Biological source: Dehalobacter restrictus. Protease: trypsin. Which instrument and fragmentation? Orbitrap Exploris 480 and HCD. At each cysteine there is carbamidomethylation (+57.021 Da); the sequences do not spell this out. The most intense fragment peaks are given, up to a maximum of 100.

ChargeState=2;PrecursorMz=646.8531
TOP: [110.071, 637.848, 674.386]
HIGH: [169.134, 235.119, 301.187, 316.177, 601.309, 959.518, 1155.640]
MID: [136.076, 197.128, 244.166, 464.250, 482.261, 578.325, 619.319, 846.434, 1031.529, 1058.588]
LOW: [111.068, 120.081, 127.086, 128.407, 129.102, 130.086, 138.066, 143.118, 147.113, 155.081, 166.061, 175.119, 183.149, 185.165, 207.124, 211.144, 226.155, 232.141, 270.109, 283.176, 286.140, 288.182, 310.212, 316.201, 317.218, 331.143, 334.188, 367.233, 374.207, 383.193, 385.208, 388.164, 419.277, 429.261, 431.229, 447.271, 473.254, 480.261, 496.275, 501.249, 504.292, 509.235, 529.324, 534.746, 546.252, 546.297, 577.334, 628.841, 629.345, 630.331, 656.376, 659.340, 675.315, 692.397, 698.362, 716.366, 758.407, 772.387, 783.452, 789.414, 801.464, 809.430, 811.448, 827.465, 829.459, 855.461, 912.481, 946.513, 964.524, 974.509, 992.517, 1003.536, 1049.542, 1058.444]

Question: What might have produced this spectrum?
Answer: HPVLGDPLYGPK (0.99)

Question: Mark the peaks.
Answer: {"147.113": "y1", "244.166": "y2", "301.187": "y3", "464.250": "y4", "577.334": "y5", "674.386": "y6", "789.414": "y7", "846.434": "y8", "959.518": "y9", "480.261": "y9^2", "1058.588": "y10", "1155.640": "y11", "578.325": "y11^2", "235.119": "b2", "334.188": "b3", "447.271": "b4", "504.292": "b5", "619.319": "b6", "716.366": "b7", "829.459": "b8", "992.517": "b9", "1049.542": "b10", "129.102": "y1-H2O", "130.086": "y1-NH3", "226.155": "y2-H2O", "283.176": "y3-H2O", "772.387": "y7-NH3", "316.177": "b3-H2O", "429.261": "b4-H2O", "601.309": "b6-H2O", "698.362": "b7-H2O", "811.448": "b8-H2O", "974.509": "b9-H2O", "1031.529": "b10-H2O", "207.124": "a2", "419.277": "a4", "801.464": "a8", "964.524": "a9", "637.848": "prec-H2O^2", "127.086": "GP-CO internal", "155.081": "GP internal", "169.134": "PV-CO internal", "183.149": "PL-CO internal", "197.128": "PV internal", "211.144": "PL internal", "270.109": "GDP internal", "286.140": "LGD internal", "310.212": "PVL internal", "367.233": "PVLG internal", "374.207": "PLY internal", "383.193": "LGDP internal", "385.208": "VLGD internal", "431.229": "PLYG internal", "482.261": "PVLGD internal", "110.071": "H immonium", "136.076": "Y immonium"}

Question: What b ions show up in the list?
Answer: b2, b3, b4, b5, b6, b7, b8, b9 and b10.